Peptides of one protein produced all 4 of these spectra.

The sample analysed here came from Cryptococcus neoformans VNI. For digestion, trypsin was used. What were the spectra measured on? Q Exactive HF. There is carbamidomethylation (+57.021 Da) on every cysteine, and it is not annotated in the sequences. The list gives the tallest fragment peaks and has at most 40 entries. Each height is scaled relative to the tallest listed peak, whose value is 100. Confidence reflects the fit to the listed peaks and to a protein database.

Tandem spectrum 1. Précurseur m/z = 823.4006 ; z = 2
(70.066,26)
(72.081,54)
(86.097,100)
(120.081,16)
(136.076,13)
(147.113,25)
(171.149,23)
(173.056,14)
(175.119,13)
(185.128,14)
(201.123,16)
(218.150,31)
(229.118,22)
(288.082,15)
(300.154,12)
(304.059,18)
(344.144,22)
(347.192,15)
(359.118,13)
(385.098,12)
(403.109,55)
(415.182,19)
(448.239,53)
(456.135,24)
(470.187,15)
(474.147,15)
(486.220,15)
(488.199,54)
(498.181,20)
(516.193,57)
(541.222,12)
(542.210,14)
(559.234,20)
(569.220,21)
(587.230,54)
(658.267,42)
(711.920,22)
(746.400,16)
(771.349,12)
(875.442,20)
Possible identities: {"GDDDLAAIENAITEAK": 0.99}
Ion assignments: 147.11: y1, 218.15: y2, 347.19: y3, 448.24: y4, 746.40: y7, 875.44: y8, 173.06: b2, 288.08: b3, 403.11: b4, 516.19: b5, 587.23: b6, 658.27: b7, 771.35: b8, 201.12: y2-17, 385.10: b4-18, 498.18: b5-18, 569.22: b6-18, 488.20: a5, 559.23: a6, 185.13: internal LA, 229.12: internal DL, 300.15: internal DLA, 344.14: internal DDL, 415.18: internal DDLA, 86.10: imm. L/I

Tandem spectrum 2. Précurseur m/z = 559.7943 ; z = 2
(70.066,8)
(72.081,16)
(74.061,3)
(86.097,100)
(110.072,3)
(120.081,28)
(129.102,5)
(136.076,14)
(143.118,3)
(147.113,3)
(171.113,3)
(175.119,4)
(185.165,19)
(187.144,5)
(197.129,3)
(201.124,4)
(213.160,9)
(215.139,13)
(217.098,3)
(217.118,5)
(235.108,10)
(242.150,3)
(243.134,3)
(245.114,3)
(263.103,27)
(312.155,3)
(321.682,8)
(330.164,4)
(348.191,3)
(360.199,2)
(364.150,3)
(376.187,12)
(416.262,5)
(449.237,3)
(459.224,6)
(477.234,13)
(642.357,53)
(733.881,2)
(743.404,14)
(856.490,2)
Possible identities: {"FDITPEGIAR": 0.99}
Ion assignments: 175.12: y1, 416.26: y4, 642.36: y6, 321.68: y6^2, 743.40: y7, 856.49: y8, 263.10: b2, 376.19: b3, 477.23: b4, 459.22: b4-18, 235.11: a2, 348.19: a3, 449.24: a4, 143.12: internal GI-28, 171.11: internal GI, 187.14: internal IT-28, 197.13: internal IT-18, 215.14: internal IT, 242.15: internal GIA, 312.16: internal DIT-18, 330.16: internal DIT, 70.07: imm. P, 74.06: imm. T, 86.10: imm. L/I, 120.08: imm. F

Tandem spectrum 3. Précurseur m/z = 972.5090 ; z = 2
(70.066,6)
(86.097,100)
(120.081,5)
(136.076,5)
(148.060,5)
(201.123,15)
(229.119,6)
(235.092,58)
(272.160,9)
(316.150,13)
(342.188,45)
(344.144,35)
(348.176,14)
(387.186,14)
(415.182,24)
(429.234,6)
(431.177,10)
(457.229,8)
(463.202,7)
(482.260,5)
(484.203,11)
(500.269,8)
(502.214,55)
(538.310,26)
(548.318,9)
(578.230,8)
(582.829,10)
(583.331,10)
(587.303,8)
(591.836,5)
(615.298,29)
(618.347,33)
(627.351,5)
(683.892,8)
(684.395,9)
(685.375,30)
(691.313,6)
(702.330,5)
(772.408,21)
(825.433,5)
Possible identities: {"RGQPVFSPLISALDDISE": 0.99}
Ion assignments: 148.06: y1, 235.09: y2, 348.18: y3, 463.20: y4, 578.23: y5, 691.31: y6, 342.19: b3, 538.31: b5, 685.38: b6, 772.41: b7, 548.32: b10^2, 591.84: b11^2, 627.35: b12^2, 683.89: b13^2, 582.83: b11-18^2, 618.35: b12-18^2, 201.12: internal IS, 229.12: internal LD, 272.16: internal ISA, 316.15: internal DIS, 344.14: internal LDD, 387.19: internal SALD, 415.18: internal ALDD, 431.18: internal DDIS, 457.23: internal LDDI, 70.07: imm. P, 86.10: imm. L/I, 120.08: imm. F, 583.33: b11-18^2 iso1, 684.40: b13^2 iso1

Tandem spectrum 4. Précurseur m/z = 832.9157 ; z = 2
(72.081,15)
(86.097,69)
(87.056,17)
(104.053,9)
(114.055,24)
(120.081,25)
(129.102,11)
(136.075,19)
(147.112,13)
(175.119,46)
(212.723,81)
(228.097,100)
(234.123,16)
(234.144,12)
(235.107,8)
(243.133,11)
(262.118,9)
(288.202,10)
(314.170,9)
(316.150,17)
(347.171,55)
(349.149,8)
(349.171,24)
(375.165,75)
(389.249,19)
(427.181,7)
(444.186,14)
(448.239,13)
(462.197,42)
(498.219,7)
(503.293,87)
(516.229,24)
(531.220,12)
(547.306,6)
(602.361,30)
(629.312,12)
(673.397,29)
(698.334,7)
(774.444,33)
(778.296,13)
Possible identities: {"[Acetyl]-ANFSSNDITAVNTIR": 0.99}
Ion assignments: 175.12: y1, 288.20: y2, 389.25: y3, 503.29: y4, 602.36: y5, 673.40: y6, 774.44: y7, 114.06: b1, 228.10: b2, 375.17: b3, 462.20: b4, 778.30: b7, 444.19: b4-18, 531.22: b5-18, 347.17: a3, 234.12: internal NF-28, 235.11: internal FS, 262.12: internal NF, 349.15: internal NFS, 72.08: imm. V, 86.10: imm. L/I, 87.06: imm. N, 120.08: imm. F
Likely interfering peptide: SDLEALSIQCVVDSK, 2+, precursor 832.41. Ions: 147.11: y1, 234.14: y2, 316.15: b3, 349.17: y3, 448.24: y4, 516.23: b5, 547.31: y5, 629.31: b6

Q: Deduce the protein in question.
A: Transketolase (CNAG_07445, J9VL23).

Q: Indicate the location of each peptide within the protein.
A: ANFSSNDITAVNTIR (2-16), GDDDLAAIENAITEAK (222-237), FDITPEGIAR (649-658), RGQPVFSPLISALDDISE (670-687).

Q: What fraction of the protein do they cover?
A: Of 687 residues, they cover 59 (9%).